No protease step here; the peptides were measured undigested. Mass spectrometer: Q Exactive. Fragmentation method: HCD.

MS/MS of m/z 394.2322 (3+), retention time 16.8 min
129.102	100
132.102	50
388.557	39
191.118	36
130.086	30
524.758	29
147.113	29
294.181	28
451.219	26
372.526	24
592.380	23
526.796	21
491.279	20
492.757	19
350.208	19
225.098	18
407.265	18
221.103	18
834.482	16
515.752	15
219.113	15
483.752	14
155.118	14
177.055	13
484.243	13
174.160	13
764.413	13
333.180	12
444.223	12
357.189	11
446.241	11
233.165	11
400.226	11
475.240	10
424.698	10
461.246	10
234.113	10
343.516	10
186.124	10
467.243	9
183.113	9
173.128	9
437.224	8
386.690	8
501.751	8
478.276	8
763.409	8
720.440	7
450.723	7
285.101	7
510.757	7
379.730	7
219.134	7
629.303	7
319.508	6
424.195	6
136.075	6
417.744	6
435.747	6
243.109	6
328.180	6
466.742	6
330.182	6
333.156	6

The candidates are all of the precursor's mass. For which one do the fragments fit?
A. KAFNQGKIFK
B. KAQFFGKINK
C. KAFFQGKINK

A. The matched b and y ions number 10 for A, 3 for B and 5 for C.

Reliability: 99%
Peaks accounted for:
129.102 → y1-18
130.086 → y1-17
147.113 → y1
183.113 → b2-17
294.181 → y2
330.182 → b3-17
333.156 → int AFN
388.557 → prec-17^3
407.265 → y3
417.744 → y7^2
435.747 → b8-17^2
444.223 → b4-17
461.246 → b4
491.279 → y8^2
526.796 → y9^2
592.380 → y5
629.303 → b6-17
720.440 → y6
834.482 → y7